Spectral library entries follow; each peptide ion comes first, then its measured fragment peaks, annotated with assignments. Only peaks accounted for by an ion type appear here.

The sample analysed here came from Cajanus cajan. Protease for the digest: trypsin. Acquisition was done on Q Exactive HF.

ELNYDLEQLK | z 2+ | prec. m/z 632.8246
130.086 13 y1-NH3
136.076 41 immonium Y
147.113 20 y1
201.123 11 int(DL-CO)
215.139 100 a2
225.123 31 b2-H2O
228.134 8 int(LN)
229.118 9 int(DL)
240.098 9 int(EQ-H2O)
242.149 8 int(QL)
243.134 27 b2
250.119 22 int(NY-CO)
258.108 15 int(EQ)
260.197 17 y2
278.113 12 int(NY)
339.166 52 b3-H2O
358.161 11 int(DLE)
370.245 14 y3-H2O
371.192 15 int(LEQ)
371.229 25 y3-NH3
388.255 19 y3
393.141 15 int(NYD)
486.219 13 int(DLEQ)
499.289 18 y4-H2O
517.298 27 y4
630.382 48 y5
745.409 80 y6
908.472 41 y7
1005.489 15 y8-NH3
1022.515 42 y8
Reliability: 0.99

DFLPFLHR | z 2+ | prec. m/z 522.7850
158.092 3 y1-NH3
175.119 18 y1
217.134 7 int(PF-CO)
235.108 77 a2
245.129 6 int(PF)
251.150 2 int(LH)
263.102 25 b2
295.152 6 y2-NH3
312.178 5 y2
335.195 14 y5++
358.212 2 int(FLP)
408.235 3 y3-NH3
425.262 13 y3
495.271 3 int(PFLH)
572.330 21 y4
652.356 8 y5-NH3
669.383 100 y5
782.465 8 y6
Reliability: 0.99

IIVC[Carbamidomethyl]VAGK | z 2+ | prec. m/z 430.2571
130.086 12 y1-NH3
133.043 7 immonium C(cam)
147.113 16 y1
186.124 9 y2-H2O
199.181 96 a2
204.134 29 y2
227.176 22 b2
232.112 23 int(VC[Carbamidomethyl]-CO)
260.106 62 int(VC[Carbamidomethyl])
275.171 62 y3
331.143 14 int(C[Carbamidomethyl]VA)
359.175 32 int(VC[Carbamidomethyl]V)
373.191 12 int(IVC[Carbamidomethyl])
374.240 34 y4
388.164 7 int(C[Carbamidomethyl]VAG)
517.244 4 y5-NH3
534.271 49 y5
633.339 100 y6
746.424 26 y7
Reliability: 0.98

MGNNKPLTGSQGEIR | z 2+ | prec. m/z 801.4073
175.119 2 y1
229.093 1 int(NN)
243.146 5 int(NK)
286.114 1 int(GNN)
288.204 5 y2
303.112 4 b3
417.155 4 b4
528.224 4 b5-NH3
746.380 7 y7
792.894 2 precursor-NH3++
847.426 8 y8
960.510 7 y9
1039.553 4 y10-H2O
1040.540 2 y10-NH3
1057.563 100 y10
1185.656 4 y11
1299.695 2 y12
Reliability: 0.99